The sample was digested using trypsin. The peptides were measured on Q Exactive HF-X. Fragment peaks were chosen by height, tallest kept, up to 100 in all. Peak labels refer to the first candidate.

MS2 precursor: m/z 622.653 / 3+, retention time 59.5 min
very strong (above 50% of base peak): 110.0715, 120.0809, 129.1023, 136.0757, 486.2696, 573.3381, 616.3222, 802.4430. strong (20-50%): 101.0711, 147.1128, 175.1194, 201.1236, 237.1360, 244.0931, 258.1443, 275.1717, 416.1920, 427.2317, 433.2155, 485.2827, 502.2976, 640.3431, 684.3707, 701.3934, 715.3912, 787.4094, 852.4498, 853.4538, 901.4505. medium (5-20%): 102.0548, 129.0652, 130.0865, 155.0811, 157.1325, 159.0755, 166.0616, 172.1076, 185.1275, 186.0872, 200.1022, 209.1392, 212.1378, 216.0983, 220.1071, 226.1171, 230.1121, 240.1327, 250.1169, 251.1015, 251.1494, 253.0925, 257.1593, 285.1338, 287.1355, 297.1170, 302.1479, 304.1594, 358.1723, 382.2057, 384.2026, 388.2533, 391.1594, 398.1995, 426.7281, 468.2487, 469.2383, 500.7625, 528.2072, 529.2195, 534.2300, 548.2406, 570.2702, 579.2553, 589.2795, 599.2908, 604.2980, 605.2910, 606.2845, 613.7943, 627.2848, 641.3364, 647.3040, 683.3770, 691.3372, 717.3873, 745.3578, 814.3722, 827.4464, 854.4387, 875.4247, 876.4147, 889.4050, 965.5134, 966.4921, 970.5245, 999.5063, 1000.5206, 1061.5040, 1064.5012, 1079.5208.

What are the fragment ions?
imm. Q 101.0711
imm. F 120.0809
y1-H2O 129.1023
y1-NH3 130.0865
imm. Y 136.0757
y1 147.1128
b2-H2O 212.1378
internal APG 226.1171
y2-H2O 257.1593
y2-NH3 258.1443
y2 275.1717
internal TGQ 287.1355
internal PGF 302.1479
internal TGQA 358.1723
y3 388.2533
b4-NH3 398.1995
internal PGFN 416.1920
internal QANI 427.2317
b5-H2O 468.2487
b5-NH3 469.2383
b5 486.2696
y4 502.2976
y5 573.3381
internal PGFNY 579.2553
y10-NH3 2+ 605.2910
b7 640.3431
b12 2+ 647.3040
y6-NH3 684.3707
y6 701.3934
b8 787.4094
y7 802.4430
b9 901.4505
y8 965.5134
b10 1064.5012

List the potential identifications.
KTGQAPGFNYTQANIQK
Posterior probability: 99%

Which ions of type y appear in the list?
y1, y2, y3, y4, y5, y6, y7 and y8.

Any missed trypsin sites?
Cleavage was missed after K1, for a total of 1.